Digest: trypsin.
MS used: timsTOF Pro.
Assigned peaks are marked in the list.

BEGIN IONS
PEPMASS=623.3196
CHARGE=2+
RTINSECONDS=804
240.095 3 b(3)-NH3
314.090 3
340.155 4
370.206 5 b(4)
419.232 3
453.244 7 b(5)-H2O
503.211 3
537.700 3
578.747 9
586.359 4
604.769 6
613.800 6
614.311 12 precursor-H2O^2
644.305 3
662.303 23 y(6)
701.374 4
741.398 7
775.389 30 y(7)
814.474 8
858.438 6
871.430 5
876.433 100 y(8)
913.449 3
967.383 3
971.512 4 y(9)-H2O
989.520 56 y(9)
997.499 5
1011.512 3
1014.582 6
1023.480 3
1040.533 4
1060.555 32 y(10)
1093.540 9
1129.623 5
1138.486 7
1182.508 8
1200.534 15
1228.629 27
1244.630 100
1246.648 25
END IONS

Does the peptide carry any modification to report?
Modifications to report: none.

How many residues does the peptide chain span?
12 residues in total.

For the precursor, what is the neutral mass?
1244.625 Da; that is (m/z − 1.00728) times 2.

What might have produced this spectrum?
1. NAAITIDQSNAK, 0.99

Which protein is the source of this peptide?
Acyl-CoA dehydrogenase NM domain-like protein (PDIGIT_LOCUS6283, A0A9W4XLT6), residues 347 to 358.

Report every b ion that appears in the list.
b4.